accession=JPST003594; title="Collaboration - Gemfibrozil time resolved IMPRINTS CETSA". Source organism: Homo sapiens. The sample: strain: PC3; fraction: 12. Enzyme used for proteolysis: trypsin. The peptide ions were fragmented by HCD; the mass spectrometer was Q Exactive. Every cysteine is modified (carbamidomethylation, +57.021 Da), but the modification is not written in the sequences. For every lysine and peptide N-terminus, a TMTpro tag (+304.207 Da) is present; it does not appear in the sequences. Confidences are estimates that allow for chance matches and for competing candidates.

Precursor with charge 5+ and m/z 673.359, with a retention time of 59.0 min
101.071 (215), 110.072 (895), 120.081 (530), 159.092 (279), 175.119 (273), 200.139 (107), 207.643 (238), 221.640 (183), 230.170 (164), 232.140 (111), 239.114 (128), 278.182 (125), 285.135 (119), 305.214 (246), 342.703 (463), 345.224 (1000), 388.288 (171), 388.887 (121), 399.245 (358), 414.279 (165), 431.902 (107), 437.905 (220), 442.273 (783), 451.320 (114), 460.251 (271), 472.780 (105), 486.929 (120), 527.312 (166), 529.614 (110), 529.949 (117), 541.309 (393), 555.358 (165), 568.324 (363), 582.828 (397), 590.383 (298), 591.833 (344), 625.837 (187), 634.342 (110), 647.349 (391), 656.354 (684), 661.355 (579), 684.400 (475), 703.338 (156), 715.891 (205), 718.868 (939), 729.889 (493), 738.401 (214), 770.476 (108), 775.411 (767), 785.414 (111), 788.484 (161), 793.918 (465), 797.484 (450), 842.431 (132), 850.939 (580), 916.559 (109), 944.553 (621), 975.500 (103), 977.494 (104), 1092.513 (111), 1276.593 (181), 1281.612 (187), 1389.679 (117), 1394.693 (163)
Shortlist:
1. HLEIFHTEFQNLLDADKNEDLGR, confident, 99%
Elemental formula: C137[13C]14H234N36[15N]4O46; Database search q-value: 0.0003; Source protein: Cullin-1 (CUL1, Q13616); Position in protein: 299-321; Order not shown by the fragments: N18-E19
Ion assignments:
101.071 immonium Q
110.072 immonium H
120.081 immonium F
175.119 y1
221.640 b1++
232.140 y2
239.114 internal-HT
278.182 b2++
285.135 internal-FH
305.214 intact tag
342.703 b3++
345.224 y3
399.245 b4++
414.279 a1
437.905 b8+++
442.273 b1
460.251 y4
472.780 b5++
486.929 b9+++
529.614 b10+++
529.949 b10+++ 13C
541.309 b6++
555.358 b2
568.324 y7++
582.828 b7-H2O++
591.833 b7++
625.837 y8++
647.349 b8-H2O++
656.354 b8++
661.355 y9++
684.400 b3
703.338 y6
718.868 y10++
729.889 b9++
775.411 y11++
793.918 b10++
797.484 b4
842.431 b11-NH3++
850.939 b11++
916.559 a5
944.553 b5